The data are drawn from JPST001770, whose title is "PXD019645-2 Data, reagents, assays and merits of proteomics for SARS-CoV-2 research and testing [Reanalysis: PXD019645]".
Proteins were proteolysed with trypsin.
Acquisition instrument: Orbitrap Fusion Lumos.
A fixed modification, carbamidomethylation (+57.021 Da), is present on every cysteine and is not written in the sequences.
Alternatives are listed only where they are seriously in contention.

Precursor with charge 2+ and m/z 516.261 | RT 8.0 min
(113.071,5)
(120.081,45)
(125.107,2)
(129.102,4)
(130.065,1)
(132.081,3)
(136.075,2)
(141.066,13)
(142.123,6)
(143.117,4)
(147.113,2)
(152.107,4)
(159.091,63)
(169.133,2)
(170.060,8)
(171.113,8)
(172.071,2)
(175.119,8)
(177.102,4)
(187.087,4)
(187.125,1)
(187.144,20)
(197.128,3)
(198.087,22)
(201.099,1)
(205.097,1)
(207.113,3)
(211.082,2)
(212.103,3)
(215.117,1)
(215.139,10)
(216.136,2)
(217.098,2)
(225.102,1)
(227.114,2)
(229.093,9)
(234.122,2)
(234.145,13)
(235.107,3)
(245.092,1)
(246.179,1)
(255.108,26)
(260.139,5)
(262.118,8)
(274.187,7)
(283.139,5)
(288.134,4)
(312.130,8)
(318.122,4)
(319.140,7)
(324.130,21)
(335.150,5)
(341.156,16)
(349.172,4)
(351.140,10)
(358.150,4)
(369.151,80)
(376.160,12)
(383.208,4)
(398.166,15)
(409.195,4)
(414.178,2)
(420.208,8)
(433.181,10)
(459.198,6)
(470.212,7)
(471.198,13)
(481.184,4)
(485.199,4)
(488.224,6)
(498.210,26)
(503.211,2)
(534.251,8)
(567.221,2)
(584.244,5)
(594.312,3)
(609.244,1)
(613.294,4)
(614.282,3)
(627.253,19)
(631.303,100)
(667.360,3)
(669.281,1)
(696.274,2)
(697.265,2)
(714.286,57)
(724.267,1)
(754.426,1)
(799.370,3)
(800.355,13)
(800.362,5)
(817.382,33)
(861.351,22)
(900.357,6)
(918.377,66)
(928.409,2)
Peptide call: LTWPNADSK - very high, 99%
Molecular formula: C46H70N12O15; Explained intensity: 33%; Cleavages seen: 7 of 8; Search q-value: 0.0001
Labelled peaks: 147.113 y1 | 234.145 y2 | 349.172 y3 | 420.208 y4 | 534.251 y5 | 631.303 y6 | 817.382 y7 | 409.195 y7++ | 215.139 b2 | 129.102 y1-H2O | 216.136 y2-H2O | 613.294 y6-H2O | 614.282 y6-NH3 | 799.370 y7-H2O | 800.355 y7-NH3 | 197.128 b2-H2O | 383.208 b3-H2O | 187.144 a2 | 283.139 int(PNA) | 398.166 int(PNAD) | 485.199 int(PNADS) | 159.091 imm(W)